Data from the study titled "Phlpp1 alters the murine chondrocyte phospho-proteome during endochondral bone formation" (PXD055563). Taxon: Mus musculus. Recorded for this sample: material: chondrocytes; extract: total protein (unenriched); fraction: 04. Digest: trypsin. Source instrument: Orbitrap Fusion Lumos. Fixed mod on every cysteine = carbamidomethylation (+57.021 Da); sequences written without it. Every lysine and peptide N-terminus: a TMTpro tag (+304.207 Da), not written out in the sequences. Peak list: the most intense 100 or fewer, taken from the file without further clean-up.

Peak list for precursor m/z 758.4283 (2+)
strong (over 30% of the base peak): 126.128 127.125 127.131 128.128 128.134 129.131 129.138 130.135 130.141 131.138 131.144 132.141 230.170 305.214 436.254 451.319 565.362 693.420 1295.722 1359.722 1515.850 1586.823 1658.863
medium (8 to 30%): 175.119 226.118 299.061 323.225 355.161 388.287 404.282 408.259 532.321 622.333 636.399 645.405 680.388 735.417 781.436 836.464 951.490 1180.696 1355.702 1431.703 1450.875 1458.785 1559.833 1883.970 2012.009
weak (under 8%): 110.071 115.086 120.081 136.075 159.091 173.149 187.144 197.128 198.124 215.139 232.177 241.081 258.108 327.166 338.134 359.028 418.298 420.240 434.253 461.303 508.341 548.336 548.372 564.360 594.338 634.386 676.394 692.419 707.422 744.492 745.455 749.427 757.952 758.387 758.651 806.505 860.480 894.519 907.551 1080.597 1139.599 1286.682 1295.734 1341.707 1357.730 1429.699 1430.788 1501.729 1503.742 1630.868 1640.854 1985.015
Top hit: MWITN[+0.9840]GGK, 99%
PTMs: deamidation on N5
Monoisotopic mass: 1514.8412 Da
Precursor error: +0.5 ppm
Cleavages seen: 7 of 7
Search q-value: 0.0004
From protein: Medium-chain specific acyl-CoA dehydrogenase, mitochondrial (Acadm, P45952)
Protein's organism: Mus musculus
Stretches of unproven order: none
Explained peaks:
mz,ion
126.128,reporter
127.125,reporter
127.131,reporter
128.128,reporter
128.134,reporter
129.131,reporter
129.138,reporter
130.135,reporter
130.141,reporter
131.138,reporter
131.144,reporter
132.141,reporter
159.091,W immonium
305.214,whole tag
408.259,a(1)
436.254,b(1)
451.319,y(1)
508.341,y(2)
548.336,y(3)-NH3
565.362,y(3)
594.338,a(2)
622.333,b(2)
680.388,y(4)
707.422,a(3)
735.417,b(3)
749.427,parent-H2O++
781.436,y(5)
836.464,b(4)
894.519,y(6)
951.490,b(5)
1080.597,y(7)
1515.850,parent